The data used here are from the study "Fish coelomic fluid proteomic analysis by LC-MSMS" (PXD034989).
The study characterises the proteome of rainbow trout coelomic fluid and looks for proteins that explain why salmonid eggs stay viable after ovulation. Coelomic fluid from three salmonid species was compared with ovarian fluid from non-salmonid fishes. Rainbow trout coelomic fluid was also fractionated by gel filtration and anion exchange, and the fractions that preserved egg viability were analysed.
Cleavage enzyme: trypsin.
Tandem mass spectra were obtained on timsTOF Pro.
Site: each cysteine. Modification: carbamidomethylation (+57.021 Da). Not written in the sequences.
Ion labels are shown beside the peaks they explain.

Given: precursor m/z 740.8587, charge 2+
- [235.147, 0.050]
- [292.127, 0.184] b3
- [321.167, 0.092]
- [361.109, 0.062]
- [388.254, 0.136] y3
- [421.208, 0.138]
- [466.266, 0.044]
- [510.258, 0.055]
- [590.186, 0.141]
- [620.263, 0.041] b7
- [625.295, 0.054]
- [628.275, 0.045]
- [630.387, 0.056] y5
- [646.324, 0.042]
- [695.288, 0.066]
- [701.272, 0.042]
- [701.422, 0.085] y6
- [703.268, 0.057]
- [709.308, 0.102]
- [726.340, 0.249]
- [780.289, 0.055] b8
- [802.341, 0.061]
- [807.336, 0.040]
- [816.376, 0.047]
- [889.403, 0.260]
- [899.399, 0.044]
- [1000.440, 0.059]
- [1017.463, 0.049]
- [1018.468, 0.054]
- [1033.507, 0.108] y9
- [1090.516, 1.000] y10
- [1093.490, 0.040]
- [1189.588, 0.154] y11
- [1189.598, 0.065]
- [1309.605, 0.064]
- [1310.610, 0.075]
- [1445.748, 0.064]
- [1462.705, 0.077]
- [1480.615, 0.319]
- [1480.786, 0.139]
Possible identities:
1) AGYVGGDCAEILQK (secure, 99%)
Modifications: only the fixed ones; Bonds covered: 7 of 13; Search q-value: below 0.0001